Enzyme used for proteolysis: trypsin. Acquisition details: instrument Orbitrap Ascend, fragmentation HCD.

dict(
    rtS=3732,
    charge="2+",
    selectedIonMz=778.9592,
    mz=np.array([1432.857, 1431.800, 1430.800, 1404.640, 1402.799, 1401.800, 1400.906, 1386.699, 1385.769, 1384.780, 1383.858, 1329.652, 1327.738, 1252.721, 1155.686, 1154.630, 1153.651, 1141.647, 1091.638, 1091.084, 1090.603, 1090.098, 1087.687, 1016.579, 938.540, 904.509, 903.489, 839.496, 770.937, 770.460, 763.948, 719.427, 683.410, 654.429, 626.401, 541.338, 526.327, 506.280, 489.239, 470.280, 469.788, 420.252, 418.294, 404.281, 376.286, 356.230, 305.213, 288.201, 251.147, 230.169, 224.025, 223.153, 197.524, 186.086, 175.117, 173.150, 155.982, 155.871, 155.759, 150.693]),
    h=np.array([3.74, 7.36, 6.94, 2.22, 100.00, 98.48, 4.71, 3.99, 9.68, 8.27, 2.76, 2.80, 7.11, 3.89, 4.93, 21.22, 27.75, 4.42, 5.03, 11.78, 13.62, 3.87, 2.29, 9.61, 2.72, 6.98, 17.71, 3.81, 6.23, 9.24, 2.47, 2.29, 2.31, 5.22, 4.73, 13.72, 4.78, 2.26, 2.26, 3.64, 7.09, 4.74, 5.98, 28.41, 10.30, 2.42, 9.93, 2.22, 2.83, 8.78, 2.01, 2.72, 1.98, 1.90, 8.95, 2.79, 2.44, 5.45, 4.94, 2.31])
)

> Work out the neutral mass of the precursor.
It comes to 1555.904 Da, via (m/z − 1.00728) × 2.

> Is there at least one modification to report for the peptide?
Yes. Mods: a TMTpro tag on the N-terminus.

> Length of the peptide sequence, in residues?
Residues: 11.

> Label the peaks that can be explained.
175.117 = y1+ +R, 288.201 = y2+ +I, 506.280 = y4+ +MS, 903.489 = y8+, 1016.579 = y9+ +I, 1153.651 = y10+ +H, 404.281 = b1+ +[TMTpro]-V, 541.338 = b2+ +H, 654.429 = b3+ +I, 839.496 = b5+ +GQ, 420.252 = b5++, 469.788 = b6++ +V, 526.327 = b7++ +I, 489.239 = y4-NH3+, 1252.721 = b9-NH3+, 683.410 = b10-NH3++, 376.286 = a1+, 770.460 = prec-NH3++, 305.213 = tag ion

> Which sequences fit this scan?
[TMTpro]-VHIGQVIMSIR
Confidence: firm, 99%